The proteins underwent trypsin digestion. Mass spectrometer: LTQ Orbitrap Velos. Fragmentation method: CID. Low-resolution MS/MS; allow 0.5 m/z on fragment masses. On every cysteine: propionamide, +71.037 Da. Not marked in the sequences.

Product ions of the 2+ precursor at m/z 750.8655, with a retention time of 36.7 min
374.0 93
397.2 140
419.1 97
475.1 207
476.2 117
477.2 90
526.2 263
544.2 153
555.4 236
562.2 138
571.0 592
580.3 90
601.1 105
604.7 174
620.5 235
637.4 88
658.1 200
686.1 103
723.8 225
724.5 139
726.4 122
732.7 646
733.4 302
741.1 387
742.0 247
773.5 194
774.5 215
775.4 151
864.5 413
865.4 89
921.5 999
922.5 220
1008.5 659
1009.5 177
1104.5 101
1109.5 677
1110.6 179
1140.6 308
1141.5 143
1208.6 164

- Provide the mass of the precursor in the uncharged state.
  The neutral mass is 1499.716 Da, from (m/z − 1.00728) × 2.

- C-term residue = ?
  K = lysine.

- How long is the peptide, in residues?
  It contains 13 residues.

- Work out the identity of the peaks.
  y3 +SYK (397.2); y4 +E (526.2); y7 +PQL (864.5); y8 +G (921.5); y9 +S (1008.5); y10 +T (1109.5); y10(2+) (555.4); y11 +V (1208.6); y11(2+) (604.7); b5 (580.3); b6 +G (637.4); b10 (1104.5); b4-18 (475.1); b5-18 (562.2); y7+i (865.4); y8+i (922.5); y9+i (1009.5); y10+i (1110.6)

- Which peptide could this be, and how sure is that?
  EYVTSGPQLESYK [99%]

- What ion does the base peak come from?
  m/z 921.5 is due to y8, that is, the last 8 residues (GPQLESYK), charge 1+.

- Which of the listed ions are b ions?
  b5, b6 and b10.

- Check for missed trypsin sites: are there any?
  Count: 0.